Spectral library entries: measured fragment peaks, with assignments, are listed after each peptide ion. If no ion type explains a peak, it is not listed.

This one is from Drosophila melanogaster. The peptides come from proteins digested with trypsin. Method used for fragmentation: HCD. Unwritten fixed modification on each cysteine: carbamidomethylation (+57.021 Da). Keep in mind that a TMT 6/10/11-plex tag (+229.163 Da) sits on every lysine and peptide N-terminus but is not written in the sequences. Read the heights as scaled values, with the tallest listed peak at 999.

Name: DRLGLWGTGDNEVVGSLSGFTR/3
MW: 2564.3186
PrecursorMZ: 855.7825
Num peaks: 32
112.087 86 imm R-NH3
120.081 540 imm F
158.093 98 y1-NH3
159.092 355 imm W
175.119 601 y1
201.124 115 internal-SL
230.170 999 tag ion
259.141 97 y2-NH3
480.258 80 y4
514.300 77 b7++
567.290 186 y5
593.336 78 b9++
650.848 825 b10++
654.380 124 b4-NH3
662.368 85 y6-H2O
680.375 78 y6
707.869 504 b11++
763.877 97 b12-NH3++
767.407 87 y7
767.463 212 b5-NH3
772.391 910 b12++
821.923 219 b13++
824.428 785 y8
850.110 84 precursor-NH3+++
871.461 78 b14++
923.497 736 y9
1010.569 87 b7-NH3
1022.565 310 y10
1265.652 244 y12
1300.686 123 b10
1515.781 115 a12
1543.772 128 b12
Assignment confidence: confident

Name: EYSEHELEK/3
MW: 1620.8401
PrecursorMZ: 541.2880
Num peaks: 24
110.072 999 imm H
136.076 62 imm Y
230.170 249 tag ion
239.114 26 internal-EH-CO
267.109 54 internal-EH
331.218 30 a1
359.213 95 b1
376.277 181 y1
438.210 95 b5++
487.308 20 y2-H2O
494.283 27 a2
502.731 57 b6++
505.320 147 y2
522.277 119 b2
581.316 37 a3
591.300 43 b3-H2O
609.309 178 b3
618.404 192 y3
710.358 180 a4
720.342 41 b4-H2O
729.438 29 y4-H2O
738.353 446 b4
747.447 121 y4
875.411 28 b5
Assignment confidence: confident